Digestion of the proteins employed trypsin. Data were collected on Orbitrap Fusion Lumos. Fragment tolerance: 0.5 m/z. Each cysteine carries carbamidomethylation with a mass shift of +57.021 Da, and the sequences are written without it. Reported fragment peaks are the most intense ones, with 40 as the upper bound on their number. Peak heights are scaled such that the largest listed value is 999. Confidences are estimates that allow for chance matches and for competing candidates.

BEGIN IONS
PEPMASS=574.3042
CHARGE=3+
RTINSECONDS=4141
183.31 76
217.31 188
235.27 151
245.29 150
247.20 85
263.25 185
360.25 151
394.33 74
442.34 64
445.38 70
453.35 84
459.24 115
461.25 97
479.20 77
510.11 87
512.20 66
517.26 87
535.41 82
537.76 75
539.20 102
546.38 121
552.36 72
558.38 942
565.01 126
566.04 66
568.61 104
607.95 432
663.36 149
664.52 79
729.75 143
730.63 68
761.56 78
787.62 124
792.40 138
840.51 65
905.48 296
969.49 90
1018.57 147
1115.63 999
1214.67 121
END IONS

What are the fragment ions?
y4 535.41, y5 +K 663.36, y6 +E 792.40, y7 +L 905.48, y7^2 453.35, y8 +I 1018.57, y8^2 510.11, y9 +P 1115.63, y9^2 558.38, y10 +V 1214.67, y10^2 607.95, y12^2 +MI 729.75, y13^2 +D 787.62, b2 +FD 263.25, b3 +M 394.33, y4-H2O 517.26, a4 479.20, prec-H2O^3 568.61

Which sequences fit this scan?
FDMIVPILEKMQEK, 99%

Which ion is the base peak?
For m/z 1115.63, the assignment is y9: the last 9 residues (PILEKMQEK), charge 1+.

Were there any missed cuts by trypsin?
Missed cleavages: 1; C-terminal to K10.

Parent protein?
Scaffold protein ILK (ILK, A0ABM5FVG8), residues 439 to 452.